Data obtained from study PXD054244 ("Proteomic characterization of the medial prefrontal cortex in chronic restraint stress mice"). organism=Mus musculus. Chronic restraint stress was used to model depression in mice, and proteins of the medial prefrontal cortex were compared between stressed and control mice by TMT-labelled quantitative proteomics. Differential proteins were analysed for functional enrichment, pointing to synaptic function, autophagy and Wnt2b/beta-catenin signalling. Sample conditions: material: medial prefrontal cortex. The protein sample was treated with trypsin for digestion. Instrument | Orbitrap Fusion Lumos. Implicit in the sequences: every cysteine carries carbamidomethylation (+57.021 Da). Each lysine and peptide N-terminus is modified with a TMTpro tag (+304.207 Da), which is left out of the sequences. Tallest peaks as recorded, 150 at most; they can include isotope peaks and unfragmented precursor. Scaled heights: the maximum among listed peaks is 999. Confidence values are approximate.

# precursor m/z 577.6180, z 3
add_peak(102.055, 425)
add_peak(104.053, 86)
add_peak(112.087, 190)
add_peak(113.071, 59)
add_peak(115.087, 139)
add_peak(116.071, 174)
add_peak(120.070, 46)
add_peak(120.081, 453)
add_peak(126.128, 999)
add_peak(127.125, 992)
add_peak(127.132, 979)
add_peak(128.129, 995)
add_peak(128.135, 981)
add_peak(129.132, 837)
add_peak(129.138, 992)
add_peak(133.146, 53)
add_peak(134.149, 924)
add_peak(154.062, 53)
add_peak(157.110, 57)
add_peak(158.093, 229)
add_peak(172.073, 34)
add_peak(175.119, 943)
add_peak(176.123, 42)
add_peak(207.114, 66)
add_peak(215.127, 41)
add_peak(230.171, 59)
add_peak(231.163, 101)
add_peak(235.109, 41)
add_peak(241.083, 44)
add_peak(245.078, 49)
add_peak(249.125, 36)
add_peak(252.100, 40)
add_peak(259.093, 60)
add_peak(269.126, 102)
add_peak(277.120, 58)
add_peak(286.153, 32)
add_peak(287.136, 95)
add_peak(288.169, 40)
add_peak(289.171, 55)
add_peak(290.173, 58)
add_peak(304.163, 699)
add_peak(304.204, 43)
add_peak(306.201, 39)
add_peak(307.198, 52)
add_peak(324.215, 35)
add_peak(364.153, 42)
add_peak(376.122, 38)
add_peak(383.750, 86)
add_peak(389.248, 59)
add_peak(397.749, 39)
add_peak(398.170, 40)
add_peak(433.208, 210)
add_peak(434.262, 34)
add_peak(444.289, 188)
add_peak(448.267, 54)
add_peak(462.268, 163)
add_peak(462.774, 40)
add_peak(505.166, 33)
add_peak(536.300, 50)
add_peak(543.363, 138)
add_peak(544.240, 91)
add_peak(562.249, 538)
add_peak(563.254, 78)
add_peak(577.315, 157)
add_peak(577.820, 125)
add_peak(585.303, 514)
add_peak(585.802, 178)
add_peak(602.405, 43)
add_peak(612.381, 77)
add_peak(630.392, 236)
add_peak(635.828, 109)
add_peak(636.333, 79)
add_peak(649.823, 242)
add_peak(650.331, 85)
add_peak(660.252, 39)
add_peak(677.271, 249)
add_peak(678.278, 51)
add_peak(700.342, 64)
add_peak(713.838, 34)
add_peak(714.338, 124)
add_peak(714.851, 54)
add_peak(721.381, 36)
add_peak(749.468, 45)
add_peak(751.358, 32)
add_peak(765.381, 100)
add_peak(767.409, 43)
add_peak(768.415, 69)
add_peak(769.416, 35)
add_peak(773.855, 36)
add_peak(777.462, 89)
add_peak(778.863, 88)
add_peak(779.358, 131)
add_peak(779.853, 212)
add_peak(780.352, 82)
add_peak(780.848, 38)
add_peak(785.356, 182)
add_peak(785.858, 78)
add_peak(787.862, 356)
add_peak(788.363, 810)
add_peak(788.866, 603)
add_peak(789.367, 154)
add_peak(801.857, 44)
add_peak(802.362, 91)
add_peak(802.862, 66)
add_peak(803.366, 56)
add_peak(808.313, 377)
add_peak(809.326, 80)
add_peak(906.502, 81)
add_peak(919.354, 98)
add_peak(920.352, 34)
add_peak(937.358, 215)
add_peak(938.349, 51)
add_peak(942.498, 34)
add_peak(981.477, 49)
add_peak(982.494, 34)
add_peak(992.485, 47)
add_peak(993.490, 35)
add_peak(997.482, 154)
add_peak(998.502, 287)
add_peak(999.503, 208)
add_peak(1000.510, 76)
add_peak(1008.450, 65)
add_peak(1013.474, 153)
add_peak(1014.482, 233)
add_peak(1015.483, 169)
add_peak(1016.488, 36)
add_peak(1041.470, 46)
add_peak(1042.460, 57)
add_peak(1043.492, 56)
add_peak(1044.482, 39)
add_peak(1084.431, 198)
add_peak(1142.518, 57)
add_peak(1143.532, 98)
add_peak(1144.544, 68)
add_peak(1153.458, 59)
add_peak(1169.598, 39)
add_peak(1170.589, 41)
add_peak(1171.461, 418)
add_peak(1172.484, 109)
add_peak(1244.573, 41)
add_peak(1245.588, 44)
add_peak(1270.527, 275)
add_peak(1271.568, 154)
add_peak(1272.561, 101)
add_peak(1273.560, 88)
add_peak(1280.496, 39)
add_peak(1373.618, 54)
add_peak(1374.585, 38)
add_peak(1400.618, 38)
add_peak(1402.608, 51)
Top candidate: RVSFEMDEEER, firm
Mods: only the fixed ones | Formula: C66[13C]7H116N18[15N]2O26S | Precursor mass error: +3.2 ppm | Bond coverage: 10 of 10 | Protein match: MICOS complex subunit Mic25 (Chchd6, Q91VN4) | Precursor neutral mass: 1729.832 Da | Order taken from the database: none
Peak labels: y1 175.12; y2 304.16; y3 433.21; y4 562.25; y5 677.27; y6 808.31; y7 937.36; y8 1084.43; y9 1171.46; y10 1270.53; b1^2 231.16; b3^2 324.22; b4^2 397.75; b5^2 462.27; b7 1169.60; b7^2 585.30; b8^2 649.82; b9^2 714.34; b10^2 778.86; y1-H2O 157.11; y1-NH3 158.09; y2-H2O 286.15; y2-NH3 287.14; y4-H2O 544.24; y5-NH3 660.25; y7-H2O 919.35; y9-H2O 1153.46; b2-NH3 543.36; b3-NH3 630.39; b4-NH3 777.46; b5-NH3 906.50; int(SF-CO) 207.11; int(SF) 235.11; int(EE-H2O) 241.08; int(DE) 245.08; int(FE-CO) 249.13; int(EE) 259.09; int(FE) 277.12; int(SFE) 364.15; immonium E 102.06; immonium M 104.05; immonium R-NH3 112.09; immonium F 120.08; tag reporter 126.13; tag reporter 127.13; tag reporter 127.13; tag reporter 128.13; tag reporter 128.14; tag reporter 129.13; tag reporter 129.14; tag reporter 133.15; tag reporter 134.15; y1 iso1 176.12; b5^2 iso1 462.77; y4 iso1 563.25; b7^2 iso1 585.80; b8^2 iso1 650.33; y5 iso1 678.28; b10^2 iso1 779.36; b10^2 iso2 779.85; b10^2 iso3 780.35; y7-H2O iso1 920.35